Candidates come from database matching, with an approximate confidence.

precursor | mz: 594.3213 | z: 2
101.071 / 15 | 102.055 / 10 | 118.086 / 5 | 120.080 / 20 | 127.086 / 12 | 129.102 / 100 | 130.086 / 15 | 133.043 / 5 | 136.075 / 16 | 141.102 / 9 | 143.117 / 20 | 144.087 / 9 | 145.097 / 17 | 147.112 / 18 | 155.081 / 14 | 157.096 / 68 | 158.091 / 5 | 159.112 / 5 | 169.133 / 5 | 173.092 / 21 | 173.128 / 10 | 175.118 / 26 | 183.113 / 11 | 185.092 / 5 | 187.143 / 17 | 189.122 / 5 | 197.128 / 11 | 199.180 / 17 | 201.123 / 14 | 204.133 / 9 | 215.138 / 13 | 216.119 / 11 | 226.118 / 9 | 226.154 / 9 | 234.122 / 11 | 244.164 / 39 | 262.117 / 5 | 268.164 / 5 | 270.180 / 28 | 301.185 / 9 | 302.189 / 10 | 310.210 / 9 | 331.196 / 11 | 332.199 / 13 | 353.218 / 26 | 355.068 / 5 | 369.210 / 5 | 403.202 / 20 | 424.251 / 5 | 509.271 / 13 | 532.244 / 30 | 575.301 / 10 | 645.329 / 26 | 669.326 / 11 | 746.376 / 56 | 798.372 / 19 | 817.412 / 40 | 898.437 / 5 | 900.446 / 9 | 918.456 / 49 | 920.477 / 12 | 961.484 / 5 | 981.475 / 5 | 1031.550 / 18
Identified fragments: 102.055 is imm E, 129.102 is a1+, 145.097 is internal TA-CO, 155.081 is internal TA-H2O, 157.096 is b1+, 158.091 is y1-NH3+, 173.092 is internal TA, 175.118 is y1+, 187.143 is internal LT-CO, 197.128 is internal LT-H2O, 215.138 is internal LT, 270.180 is b2+, 353.218 is b3-H2O+, 403.202 is y3+, 424.251 is b4-H2O+, 532.244 is y4+, 645.329 is y5+, 746.376 is y6+, 817.412 is y7+, 900.446 is y8-H2O+, 918.456 is y8+, 1031.550 is y9+
Best hit: (+43.01)-ILTATIENNR
Match probability: 85%
Runners-up: none close
Modified residues: carbamylation on the N-terminus | Molecular formula: C49H86N16O18 | Theoretical neutral mass: 1186.6306 Da | Error: -2.1 ppm | Intensity explained: 57% | Cleavages seen: 8 of 9 | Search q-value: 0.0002 | Protein match: Keratin, type I cytoskeletal 13 (KRT13, P13646) | Species: Homo sapiens | Neutral mass: 1186.628 Da

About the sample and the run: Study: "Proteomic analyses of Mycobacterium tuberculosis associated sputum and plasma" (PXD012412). Species listed for the study: Mycobacterium tuberculosis and Homo sapiens. Conditions of this sample: extract: FASP tryptic digest. The protease here was trypsin. Acquisition details: instrument Q Exactive, fragmentation HCD.